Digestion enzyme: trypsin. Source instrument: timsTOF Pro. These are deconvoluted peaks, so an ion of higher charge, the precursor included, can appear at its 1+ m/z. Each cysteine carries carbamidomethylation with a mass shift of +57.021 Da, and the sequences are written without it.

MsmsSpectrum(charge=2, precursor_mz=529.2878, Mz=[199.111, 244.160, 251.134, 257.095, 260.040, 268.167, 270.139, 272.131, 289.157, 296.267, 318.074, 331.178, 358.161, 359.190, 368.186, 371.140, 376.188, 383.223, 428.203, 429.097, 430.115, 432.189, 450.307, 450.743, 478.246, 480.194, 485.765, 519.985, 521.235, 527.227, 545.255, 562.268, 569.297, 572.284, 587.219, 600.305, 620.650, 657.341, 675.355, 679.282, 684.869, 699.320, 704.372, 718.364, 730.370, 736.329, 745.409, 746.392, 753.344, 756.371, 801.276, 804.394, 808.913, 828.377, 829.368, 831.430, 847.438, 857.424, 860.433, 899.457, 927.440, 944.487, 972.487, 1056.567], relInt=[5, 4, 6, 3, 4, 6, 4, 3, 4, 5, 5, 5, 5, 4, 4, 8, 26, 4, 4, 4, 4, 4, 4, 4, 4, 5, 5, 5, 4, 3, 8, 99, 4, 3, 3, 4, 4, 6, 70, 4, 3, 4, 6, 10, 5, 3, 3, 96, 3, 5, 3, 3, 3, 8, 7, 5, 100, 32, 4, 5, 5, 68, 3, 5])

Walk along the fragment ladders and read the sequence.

Precursor m/z = 529.2878, charge = 2+, neutral mass = 1056.561 Da.

y series, reading in from the C-terminus, initial value water plus a proton (19.018):
y? 289.157: +270.139 = a gap consistent with N + R
y? 376.188: +87.031 = S
y? 562.268: +186.080 = W
y? 675.355: +113.087 = L/I
y? 746.392: +71.037 = A
y? 847.438: +101.046 = T
y? 944.487: +97.049 = P
Subtracting the last y ion from MH+: 113.08 = L/I

These steps get as far as LPTALWS[gap 270.139], leaving the gaps open. I and L are not distinguished.

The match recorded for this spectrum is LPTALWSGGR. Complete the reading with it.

- GGR: calculated 270.144, observed 270.139
Whole peptide: calculated 1056.572 Da, measured 1056.561.

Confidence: confident, 99%
What each peak is: [(289.157, "y3"), (376.188, "y4"), (562.268, "y5"), (675.355, "y6"), (746.392, "y7"), (847.438, "y8"), (944.487, "y9"), (383.223, "b4"), (272.131, "y3-NH3"), (545.255, "y5-NH3"), (657.341, "y6-H2O")]